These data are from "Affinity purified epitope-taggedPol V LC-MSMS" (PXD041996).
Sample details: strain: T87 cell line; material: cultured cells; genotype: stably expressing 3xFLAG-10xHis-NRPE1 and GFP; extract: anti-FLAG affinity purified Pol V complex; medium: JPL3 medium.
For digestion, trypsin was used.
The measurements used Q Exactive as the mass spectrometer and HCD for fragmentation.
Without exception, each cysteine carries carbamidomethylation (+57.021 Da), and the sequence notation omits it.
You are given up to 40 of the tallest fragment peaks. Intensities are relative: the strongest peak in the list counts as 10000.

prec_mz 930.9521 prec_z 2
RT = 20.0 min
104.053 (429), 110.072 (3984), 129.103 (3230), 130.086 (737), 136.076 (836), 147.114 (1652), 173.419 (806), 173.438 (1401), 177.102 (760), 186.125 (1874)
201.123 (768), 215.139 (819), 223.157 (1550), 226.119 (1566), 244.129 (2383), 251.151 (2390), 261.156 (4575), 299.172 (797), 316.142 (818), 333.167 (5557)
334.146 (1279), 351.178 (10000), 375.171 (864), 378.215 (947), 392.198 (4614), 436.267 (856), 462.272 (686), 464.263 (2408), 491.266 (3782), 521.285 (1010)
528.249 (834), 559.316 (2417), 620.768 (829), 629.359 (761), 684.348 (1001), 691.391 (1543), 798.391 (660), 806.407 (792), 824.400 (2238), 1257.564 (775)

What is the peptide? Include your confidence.
NVHLGYNQEDSIVMNK
Estimated probability: 99%

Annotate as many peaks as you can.
b3 (351.178), b3-H2O (333.167), y3 (392.198), y2 (261.156), H immonium (110.072), y4 (491.266), y1-H2O (129.103), b4 (464.263), internal-HL (251.151), y2-NH3 (244.129), y14++ (824.400), a2 (186.125), y1 (147.114), internal-HL-CO (223.157), b5 (521.285), b6 (684.348), y3-NH3 (375.171), a4 (436.267), Y immonium (136.076), b9++ (528.249), b11-NH3++ (620.768), y7 (806.407), b11 (1257.564), internal-SI (201.123), y1-NH3 (130.086), b7 (798.391), M immonium (104.053)